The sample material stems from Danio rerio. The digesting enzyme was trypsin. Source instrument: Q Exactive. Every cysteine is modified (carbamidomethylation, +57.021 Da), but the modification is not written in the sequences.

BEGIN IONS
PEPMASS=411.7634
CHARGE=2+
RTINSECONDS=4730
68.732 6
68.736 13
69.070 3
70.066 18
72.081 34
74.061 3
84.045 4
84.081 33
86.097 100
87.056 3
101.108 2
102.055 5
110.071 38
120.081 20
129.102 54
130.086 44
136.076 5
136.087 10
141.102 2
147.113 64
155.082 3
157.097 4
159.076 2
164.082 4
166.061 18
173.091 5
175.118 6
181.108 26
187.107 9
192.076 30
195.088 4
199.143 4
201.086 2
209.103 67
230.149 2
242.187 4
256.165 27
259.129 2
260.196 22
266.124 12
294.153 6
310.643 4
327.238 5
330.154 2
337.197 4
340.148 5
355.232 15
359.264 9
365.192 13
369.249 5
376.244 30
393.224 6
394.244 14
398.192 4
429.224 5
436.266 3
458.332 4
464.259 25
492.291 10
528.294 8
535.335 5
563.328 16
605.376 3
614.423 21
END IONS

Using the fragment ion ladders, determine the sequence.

The uncharged mass of the precursor at m/z 411.7634 (2+) is 821.512 Da.

From the C-terminus, the y series, with water plus one proton (19.018) as its origin:
y1 147.113: +128.095 = K
y2 260.196: +113.083 = L/I
y3 359.264: +99.068 = V
y4 458.332: +99.068 = V
y 614.423: +156.091 = a gap that fits R, or G + V (order open)
From the last y ion to the whole peptide (MH+): 208.10 = a gap that fits A + H (order open)

For the b series, read from the N-terminus and start from a proton (1.007):
b2 209.103: +208.096 = a gap that fits A + H (order open)
b3 266.124: +57.021 = G
b4 365.192: +99.068 = V
b5 464.259: +99.067 = V
b6 563.328: +99.069 = V
Difference between MH+ less water and the last b ion: 241.18 = a gap that fits K + L/I (order open)

Putting the steps together: [gap 208.096]GVVVLK. This is not a full sequence. Mass does not tell L from I, so L stands for either.

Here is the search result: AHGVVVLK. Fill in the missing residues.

208.096: AH, 208.096 by calculation
Calculated mass 821.512 Da; observed 821.512 Da.

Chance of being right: 99%
Peak assignments: 86.097 imm(L/I), 209.103 b2, 147.113 y1, 129.102 y1-H2O, 130.086 y1-NH3, 110.071 imm(H), 72.081 imm(V), 84.081 imm(K-NH3), 376.244 y7^2+, 256.165 int. GVV, 181.108 a2, 464.259 b5, 260.196 y2, 614.423 y6, 563.328 b6, 355.232 int. GVVV, 365.192 b4, 266.124 b3, 359.264 y3, 393.224 int. HGVV, 294.153 int. HGV, 535.335 a6, 242.187 y2-H2O, 458.332 y4, 337.197 a4, 199.143 int. VV, 195.088 int. HG, 157.097 int. GV, 436.266 a5, 101.108 imm(K)